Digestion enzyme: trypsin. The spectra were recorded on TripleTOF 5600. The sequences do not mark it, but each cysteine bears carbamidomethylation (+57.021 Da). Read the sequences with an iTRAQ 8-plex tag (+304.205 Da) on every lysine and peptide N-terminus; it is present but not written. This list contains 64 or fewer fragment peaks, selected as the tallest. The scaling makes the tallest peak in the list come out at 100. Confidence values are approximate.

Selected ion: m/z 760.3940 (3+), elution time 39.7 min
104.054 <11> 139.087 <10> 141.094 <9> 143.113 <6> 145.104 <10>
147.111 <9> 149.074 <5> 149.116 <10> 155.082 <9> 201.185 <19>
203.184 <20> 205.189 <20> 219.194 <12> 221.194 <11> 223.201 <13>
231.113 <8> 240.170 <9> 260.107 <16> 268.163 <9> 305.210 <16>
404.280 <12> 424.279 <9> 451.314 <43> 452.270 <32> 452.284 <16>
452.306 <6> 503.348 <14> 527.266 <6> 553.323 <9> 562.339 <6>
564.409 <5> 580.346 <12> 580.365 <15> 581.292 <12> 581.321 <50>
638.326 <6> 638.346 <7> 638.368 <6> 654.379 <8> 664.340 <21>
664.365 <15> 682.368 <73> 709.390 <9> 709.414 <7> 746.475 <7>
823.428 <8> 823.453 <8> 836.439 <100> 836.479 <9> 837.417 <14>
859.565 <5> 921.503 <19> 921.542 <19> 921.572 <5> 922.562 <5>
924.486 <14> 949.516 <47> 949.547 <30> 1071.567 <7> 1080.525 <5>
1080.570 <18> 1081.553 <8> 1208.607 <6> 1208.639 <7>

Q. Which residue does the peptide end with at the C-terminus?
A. Lysine (K).

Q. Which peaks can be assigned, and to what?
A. y1 +K (451.314), y2 +E (580.365), y3 +E (709.414), y4 +N (823.453), y5 +T (924.486), y6 +F (1071.567), b1 +F (452.284), b2 +E (581.321), b3 +T (682.368), b5 +PG (836.439), b6 +I (949.516), b7 +M (1080.570), b8 +Q (1208.639), y2-H2O (562.339), b3-H2O (664.365), a1 (424.279), a2 (553.323), a3 (654.379), internal PG (155.082), internal MQ (260.107), internal PGI (268.163), internal PGIMQ (527.266), immonium M (104.054), whole tag (305.210)

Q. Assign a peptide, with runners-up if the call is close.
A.
1. FETPGIMQFTNEEK	99%

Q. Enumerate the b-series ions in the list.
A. b1, b2, b3, b5, b6, b7 and b8.

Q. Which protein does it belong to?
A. 2-oxoglutarate dehydrogenase complex component E1 (OGDH, A0ABI7XWC9), residues 430 to 443.